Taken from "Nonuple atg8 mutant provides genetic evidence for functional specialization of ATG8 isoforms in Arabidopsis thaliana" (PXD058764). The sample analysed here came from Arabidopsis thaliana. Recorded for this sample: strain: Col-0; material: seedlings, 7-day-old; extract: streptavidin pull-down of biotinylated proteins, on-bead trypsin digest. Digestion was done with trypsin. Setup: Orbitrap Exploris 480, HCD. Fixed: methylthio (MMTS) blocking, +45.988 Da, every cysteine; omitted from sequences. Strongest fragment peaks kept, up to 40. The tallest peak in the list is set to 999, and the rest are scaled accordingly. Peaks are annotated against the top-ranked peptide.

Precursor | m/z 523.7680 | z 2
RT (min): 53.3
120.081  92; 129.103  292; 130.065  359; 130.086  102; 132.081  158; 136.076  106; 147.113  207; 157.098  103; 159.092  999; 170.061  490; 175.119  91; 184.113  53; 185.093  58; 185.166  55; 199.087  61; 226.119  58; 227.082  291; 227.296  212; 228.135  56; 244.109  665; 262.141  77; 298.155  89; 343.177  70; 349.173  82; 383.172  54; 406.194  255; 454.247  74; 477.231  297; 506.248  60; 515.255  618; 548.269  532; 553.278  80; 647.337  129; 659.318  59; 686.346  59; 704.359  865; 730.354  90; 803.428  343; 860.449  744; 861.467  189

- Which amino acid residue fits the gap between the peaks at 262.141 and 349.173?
  With a residue mass of 87.032, serine (S) matches the gap of 87.032.

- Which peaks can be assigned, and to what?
  y1 +K 147.113
y2 +D 262.141
y3 +S 349.173
y4 +G 406.194
y5 +A 477.231
y6 +A 548.269
y7 +V 647.337
y8 +G 704.359
y9 +V 803.428
y10 +G 860.449
b2 +WG 244.109
b3 +V 343.177
y1-H2O 129.103
y1-NH3 130.086
y8-H2O 686.346
precursor-NH3^2 515.255
int(GV) 157.098
int(GVA) 228.135
W immonium 159.092

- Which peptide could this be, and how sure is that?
    WGVGVAAGSDK 99%

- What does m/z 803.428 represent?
  m/z 803.428: y9, the last 9 residues (VGVAAGSDK), charge 1+.

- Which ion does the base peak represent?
  You are looking at W immonium at m/z 159.092, which corresponds to the immonium ion of tryptophan.

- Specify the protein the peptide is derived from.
  Topless-related protein 2 (TPR2, Q9LRZ0), residues 1097 to 1107 (not unique: other genes encoding it, 1).